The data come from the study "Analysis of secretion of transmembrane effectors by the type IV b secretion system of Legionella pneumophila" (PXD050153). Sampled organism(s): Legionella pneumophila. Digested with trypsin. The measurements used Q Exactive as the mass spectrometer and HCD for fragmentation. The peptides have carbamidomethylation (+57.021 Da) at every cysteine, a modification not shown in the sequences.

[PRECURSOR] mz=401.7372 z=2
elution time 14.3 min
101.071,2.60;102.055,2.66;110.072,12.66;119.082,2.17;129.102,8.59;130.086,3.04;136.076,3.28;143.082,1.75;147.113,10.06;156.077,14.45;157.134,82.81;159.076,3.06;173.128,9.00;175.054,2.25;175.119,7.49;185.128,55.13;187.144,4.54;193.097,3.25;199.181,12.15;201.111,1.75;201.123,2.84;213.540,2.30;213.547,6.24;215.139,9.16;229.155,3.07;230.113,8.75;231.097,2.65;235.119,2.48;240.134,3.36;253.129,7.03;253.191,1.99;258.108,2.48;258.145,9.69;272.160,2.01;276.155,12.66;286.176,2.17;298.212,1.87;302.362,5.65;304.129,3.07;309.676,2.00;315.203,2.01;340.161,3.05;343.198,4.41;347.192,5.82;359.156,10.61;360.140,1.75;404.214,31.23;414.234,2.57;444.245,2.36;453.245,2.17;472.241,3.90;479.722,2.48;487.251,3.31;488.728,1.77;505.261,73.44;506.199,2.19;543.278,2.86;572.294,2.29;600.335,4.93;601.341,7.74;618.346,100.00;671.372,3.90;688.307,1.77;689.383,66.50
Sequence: LAITGAEK
ID confidence: confident
Other possibilities: n/a
Modifications: none; Calculated monoisotopic mass: 801.4596 Da; Matched intensity: 77%; Bonds covered: 7 of 7; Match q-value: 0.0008; Order taken from the database: none
Peak labels: E immonium 102.055, y1-H2O 129.102, y1-NH3 130.086, y1 147.113, a2 157.134, int(TG) 159.076, b2 185.128, int(IT-CO) 187.144, int(IT) 215.139, int(TGA) 230.113, int(GAE) 258.108, y2-H2O 258.145, int(ITG) 272.160, y2 276.155, int(AIT) 286.176, b3 298.212, y6²⁺ 309.676, int(AITG) 343.198, y3 347.192, int(TGAE) 359.156, y4 404.214, y5-H2O 487.251, y5 505.261, y6-H2O 600.335, y6 618.346, y7-H2O 671.372, y7 689.383